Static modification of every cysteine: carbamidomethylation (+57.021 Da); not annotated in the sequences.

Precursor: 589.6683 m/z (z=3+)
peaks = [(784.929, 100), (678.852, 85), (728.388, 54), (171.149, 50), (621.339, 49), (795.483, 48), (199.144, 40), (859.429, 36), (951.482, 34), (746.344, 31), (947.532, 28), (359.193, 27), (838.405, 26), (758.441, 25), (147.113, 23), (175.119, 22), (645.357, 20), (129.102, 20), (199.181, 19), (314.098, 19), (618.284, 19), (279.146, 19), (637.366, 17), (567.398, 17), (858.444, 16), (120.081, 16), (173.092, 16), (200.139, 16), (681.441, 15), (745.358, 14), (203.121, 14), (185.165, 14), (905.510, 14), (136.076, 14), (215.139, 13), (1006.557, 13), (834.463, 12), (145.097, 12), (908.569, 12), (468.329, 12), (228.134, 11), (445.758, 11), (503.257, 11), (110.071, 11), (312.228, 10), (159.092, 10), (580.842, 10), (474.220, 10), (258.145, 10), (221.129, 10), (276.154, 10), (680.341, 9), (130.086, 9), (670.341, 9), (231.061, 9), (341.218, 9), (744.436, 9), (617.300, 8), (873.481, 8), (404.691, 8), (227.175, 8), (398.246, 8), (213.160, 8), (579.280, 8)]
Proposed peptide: no reliable match
Precursor neutral mass: 1765.983 Da

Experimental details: The sample derives from Mus musculus. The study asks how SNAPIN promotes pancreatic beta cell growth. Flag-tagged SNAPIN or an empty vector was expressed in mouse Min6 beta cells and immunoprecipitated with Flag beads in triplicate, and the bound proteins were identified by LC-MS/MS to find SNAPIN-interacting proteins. Sample details: strain: Min6; material: pancreatic beta cell line cells; treatment: anti-Flag pull-down; extract: Flag immunoprecipitation eluate. The protein sample was treated with trypsin for digestion. Recorded with HCD fragmentation (instrument: Orbitrap Fusion Lumos).